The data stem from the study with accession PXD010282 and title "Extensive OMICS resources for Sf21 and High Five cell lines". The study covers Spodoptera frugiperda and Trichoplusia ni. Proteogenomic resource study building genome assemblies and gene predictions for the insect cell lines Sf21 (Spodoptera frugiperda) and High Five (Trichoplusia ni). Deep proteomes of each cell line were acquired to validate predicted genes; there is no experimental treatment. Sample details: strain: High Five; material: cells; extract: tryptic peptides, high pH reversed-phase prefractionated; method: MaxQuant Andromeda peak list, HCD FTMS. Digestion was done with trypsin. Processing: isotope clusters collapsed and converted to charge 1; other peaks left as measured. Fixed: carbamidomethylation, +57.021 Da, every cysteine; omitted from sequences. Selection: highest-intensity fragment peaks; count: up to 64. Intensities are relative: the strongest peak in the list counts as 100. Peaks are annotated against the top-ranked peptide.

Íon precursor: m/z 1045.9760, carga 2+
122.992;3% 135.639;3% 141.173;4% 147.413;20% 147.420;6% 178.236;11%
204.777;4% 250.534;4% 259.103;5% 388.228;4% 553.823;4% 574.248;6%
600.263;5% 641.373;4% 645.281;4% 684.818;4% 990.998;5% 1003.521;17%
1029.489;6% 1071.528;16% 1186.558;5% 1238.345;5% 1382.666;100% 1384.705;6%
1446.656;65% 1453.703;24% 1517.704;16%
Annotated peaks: y4 at 388.23 | y13 at 1446.66 | y14 +A at 1517.70 | b6 at 574.25 | b7 +A at 645.28 | y7-CH4SO at 641.37 | y13-CH4SO at 1382.67 | y14-CH4SO at 1453.70 | SGN internal at 259.10
Possible sequences:
1) DSSGNLAPVDWEDAM[Oxidation]VAAAR - tentative